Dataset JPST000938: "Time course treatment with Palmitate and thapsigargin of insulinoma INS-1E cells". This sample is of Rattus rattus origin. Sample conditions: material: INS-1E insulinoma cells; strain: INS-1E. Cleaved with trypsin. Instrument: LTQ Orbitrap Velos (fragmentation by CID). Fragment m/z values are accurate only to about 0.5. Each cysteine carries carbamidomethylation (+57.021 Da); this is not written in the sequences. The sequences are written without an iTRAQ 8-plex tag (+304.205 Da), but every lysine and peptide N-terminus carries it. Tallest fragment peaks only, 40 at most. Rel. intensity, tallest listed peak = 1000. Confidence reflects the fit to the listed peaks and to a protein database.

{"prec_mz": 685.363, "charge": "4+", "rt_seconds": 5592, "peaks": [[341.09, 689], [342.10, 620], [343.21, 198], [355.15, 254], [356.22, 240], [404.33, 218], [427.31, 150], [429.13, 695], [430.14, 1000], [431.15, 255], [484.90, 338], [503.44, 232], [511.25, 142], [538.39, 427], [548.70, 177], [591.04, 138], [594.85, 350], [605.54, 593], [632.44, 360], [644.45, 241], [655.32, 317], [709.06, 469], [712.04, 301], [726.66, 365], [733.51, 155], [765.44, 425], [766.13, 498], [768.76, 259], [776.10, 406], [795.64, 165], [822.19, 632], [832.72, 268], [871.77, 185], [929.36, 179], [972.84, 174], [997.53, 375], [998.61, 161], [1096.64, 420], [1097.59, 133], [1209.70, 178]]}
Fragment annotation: 733.51: y6+ | 538.39: y9++ | 594.85: y10++ | 644.45: y11++ | 430.14: y11+++ | 709.06: y12++ | 765.44: y13++ | 822.19: y14++ | 871.77: y15++ | 929.36: y16++ | 972.84: y17++ | 404.33: b1+ | 503.44: b2+ | 632.44: b3+ | 795.64: b4+ | 997.53: b6+ | 1096.64: b7+ | 1209.70: b8+ | 726.66: b10++ | 776.10: b11++ | 832.72: b12++ | 548.70: y14+++ or b7++ | 998.61: b6+ iso1 | 1097.59: b7+ iso1
Peptide: VVEYSDVILEVLDARDP[Oxidation]LGCR
Conf.: 70%
Alternatives: other (30%)
Precursor neutral mass: 2737.423 Da